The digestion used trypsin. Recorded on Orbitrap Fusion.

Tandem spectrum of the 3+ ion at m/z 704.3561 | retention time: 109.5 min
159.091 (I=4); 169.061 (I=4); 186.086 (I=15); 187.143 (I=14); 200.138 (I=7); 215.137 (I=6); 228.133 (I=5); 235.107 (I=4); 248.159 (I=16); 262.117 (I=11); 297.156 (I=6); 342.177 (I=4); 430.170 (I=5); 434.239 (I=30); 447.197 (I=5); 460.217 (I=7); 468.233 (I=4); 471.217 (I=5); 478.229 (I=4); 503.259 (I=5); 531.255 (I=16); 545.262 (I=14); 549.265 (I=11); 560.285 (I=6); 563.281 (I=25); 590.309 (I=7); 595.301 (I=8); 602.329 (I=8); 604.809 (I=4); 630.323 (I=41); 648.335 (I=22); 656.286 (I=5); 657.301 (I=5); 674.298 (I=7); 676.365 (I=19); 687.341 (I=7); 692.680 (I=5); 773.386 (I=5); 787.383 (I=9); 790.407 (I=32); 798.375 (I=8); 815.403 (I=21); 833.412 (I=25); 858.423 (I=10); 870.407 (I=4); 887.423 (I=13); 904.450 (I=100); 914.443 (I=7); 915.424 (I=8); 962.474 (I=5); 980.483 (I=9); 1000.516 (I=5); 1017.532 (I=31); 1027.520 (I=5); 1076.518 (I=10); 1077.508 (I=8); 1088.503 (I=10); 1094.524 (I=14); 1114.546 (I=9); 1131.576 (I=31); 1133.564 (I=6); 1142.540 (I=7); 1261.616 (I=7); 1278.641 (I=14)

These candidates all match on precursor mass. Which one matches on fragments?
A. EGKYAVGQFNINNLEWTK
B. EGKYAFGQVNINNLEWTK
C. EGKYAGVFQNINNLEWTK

Option: A; peptide: EGKYAVGQFNINNLEWTK.

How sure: high, 99%
Matched peaks: W immonium = 159.09 | b2-H2O = 169.06 | int. GQ = 186.09 | int. NI-CO = 200.14 | int. NI = 228.13 | int. YA = 235.11 | y2 = 248.16 | int. FN = 262.12 | b3-H2O = 297.16 | int. NIN = 342.18 | y3 = 434.24 | int. GQFN = 447.20 | b4-H2O = 460.22 | int. NNLE = 471.22 | b4 = 478.23 | int. QFNI = 503.26 | b5-H2O = 531.26 | b5 = 549.27 | y4 = 563.28 | b11-H2O++ = 595.30 | b6-H2O = 630.32 | b6 = 648.34 | y5 = 676.37 | b7-H2O = 687.34 | y6-NH3 = 773.39 | y6 = 790.41 | b8-H2O = 815.40 | b8 = 833.41 | y7-NH3 = 887.42 | y7 = 904.45 | b9-H2O = 962.47 | b9 = 980.48 | y8-NH3 = 1000.52 | y8 = 1017.53 | b10-H2O = 1076.52 | b10 = 1094.52 | y9-NH3 = 1114.55 | y9 = 1131.58 | y10-NH3 = 1261.62 | y10 = 1278.64